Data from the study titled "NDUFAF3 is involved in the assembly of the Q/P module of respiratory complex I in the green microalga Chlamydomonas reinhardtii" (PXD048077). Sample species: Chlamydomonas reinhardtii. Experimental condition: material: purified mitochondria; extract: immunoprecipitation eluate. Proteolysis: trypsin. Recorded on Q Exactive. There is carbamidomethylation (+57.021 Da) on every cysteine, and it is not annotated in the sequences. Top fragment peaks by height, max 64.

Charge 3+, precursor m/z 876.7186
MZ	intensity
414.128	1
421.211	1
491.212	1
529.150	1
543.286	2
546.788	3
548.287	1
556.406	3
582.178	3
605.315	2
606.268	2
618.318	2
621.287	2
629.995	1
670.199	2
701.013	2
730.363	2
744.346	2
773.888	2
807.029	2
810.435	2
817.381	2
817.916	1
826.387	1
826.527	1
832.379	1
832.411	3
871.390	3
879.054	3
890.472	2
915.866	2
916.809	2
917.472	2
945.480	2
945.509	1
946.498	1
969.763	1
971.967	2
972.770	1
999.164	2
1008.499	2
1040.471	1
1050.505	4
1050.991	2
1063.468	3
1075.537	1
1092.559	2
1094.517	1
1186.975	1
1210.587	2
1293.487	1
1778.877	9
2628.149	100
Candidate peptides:
1. NN[Ammonia-loss]DDSASYKEWQDFLDVAEKDR, probability 20%
2. N[Ammonia-loss]NDDSASYKEWQDFLDVAEKDR, probability 20%
3. other, probability 60%
The doubt is over which residue is modified.
Measured neutral mass: 2627.134 Da
Peak assignments under the best match: y5 at 618.318 | y7 at 832.411 | y8 at 945.509 | y9 at 1092.559 | y9++ at 546.788 | y14 at 1778.877 | y17++ at 1050.505 | b5 at 529.150 | b11 at 1293.487 | y9-NH3 at 1075.537 | y13-NH3++ at 817.381 | b6-H2O at 582.178 | b7-NH3 at 670.199 | prec at 2628.149